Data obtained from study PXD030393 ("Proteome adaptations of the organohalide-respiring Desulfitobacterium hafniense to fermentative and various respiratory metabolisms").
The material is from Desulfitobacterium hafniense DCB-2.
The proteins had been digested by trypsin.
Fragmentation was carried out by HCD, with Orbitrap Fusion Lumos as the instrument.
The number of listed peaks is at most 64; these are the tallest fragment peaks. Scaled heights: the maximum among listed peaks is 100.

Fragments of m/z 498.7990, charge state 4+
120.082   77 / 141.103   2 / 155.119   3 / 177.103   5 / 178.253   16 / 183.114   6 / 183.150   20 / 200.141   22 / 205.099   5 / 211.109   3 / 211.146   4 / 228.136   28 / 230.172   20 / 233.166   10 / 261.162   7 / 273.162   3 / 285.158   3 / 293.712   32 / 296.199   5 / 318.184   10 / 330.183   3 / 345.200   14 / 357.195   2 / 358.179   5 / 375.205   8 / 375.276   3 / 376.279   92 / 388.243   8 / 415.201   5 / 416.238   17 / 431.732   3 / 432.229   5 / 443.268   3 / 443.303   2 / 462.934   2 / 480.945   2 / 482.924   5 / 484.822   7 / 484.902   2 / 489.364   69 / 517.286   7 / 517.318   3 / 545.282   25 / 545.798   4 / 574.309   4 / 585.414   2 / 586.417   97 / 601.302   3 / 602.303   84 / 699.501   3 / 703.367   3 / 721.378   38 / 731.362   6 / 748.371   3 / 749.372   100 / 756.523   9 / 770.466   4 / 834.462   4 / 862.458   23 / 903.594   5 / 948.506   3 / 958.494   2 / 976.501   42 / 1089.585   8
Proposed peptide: (+229.16)-DAEGFINLFGLPLK(+229.16) - 0.99
Modifications: a TMT 6/10/11-plex tag on the N-terminus and a TMT 6/10/11-plex tag on K14
Theoretical neutral mass: 1991.1497 Da
Precursor mass error: +8.6 ppm
Share of listed intensity explained: 89%
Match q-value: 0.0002
Protein: Argininosuccinate synthase (argG, B8FWX2)
Protein's organism: Desulfitobacterium hafniense
Precursor neutral mass: 1991.167 Da
Residues whose order the peaks leave open: none
Annotated peaks:
b5 749.37
y3 586.42
y1 376.28
b4 602.30
imm. F 120.08
y2 489.36
b7 976.50
a5 721.38
y3(2+) 293.71
int(IN) 228.14
b3 545.28
b6 862.46
int(IN-CO) 200.14
int(LP-CO) 183.15
whole tag 230.17
b2 416.24
b1 345.20
int(GFI) 318.18
int(FI-CO) 233.17
y5 756.52
b8 1089.59
int(FIN) 375.21
a2 388.24
a3 517.29
int(FI) 261.16
b5-H2O 731.36
y6 903.59
int(GFIN) 432.23
int(GF) 205.10
int(GF-CO) 177.10
a6 834.46
int(LP) 211.15
a4 574.31
y4 699.50
a7 948.51
b7-H2O 958.49